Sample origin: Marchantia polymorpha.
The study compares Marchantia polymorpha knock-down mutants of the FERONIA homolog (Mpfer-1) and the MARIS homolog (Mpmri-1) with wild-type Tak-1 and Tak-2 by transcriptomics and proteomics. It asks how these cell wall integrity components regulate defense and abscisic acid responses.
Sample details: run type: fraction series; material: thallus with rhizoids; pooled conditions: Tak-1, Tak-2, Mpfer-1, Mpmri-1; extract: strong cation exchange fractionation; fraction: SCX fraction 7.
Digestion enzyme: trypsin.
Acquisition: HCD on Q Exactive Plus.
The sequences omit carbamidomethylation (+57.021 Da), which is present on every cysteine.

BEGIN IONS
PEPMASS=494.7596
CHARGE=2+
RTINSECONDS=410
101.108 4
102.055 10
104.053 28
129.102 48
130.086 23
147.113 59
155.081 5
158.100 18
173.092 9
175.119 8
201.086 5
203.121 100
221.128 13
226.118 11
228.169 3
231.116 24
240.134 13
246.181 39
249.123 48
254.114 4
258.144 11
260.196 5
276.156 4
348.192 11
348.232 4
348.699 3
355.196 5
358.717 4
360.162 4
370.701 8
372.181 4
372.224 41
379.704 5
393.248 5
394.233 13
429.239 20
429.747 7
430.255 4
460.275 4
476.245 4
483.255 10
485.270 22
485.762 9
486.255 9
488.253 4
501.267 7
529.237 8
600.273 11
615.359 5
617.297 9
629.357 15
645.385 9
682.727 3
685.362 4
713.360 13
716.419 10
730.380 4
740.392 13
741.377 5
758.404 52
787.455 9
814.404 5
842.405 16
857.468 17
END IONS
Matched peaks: 147.113 -> y1 +K; 372.224 -> y3 +PQ; 501.267 -> y4 +E; 629.357 -> y5 +K; 758.404 -> y6 +E; 379.704 -> y6++; 857.468 -> y7 +V; 429.239 -> y7++; 231.116 -> b2 +MV; 360.162 -> b3 +E; 488.253 -> b4 +K; 617.297 -> b5 +E; 842.405 -> b7 +PQ; 129.102 -> y1-H2O; 130.086 -> y1-NH3; 258.144 -> y2-NH3; 355.196 -> y3-NH3; 483.255 -> y4-H2O; 740.392 -> y6-H2O; 741.377 -> y6-NH3; 370.701 -> y6-H2O++; 600.273 -> b5-NH3; 203.121 -> a2; 226.118 -> int(PQ); 486.255 -> int(VEKE); 101.108 -> immonium K; 102.055 -> immonium E; 104.053 -> immonium M
Proposed peptides:
1. MVEKEPQK (confidence 99%)
Chemical formula: C42H73N11O14S; Error: -1.3 ppm; Share of listed intensity explained: 63%; Bond coverage: 6 of 7; Measured neutral mass: 987.505 Da; Order not shown by the fragments: P6-Q7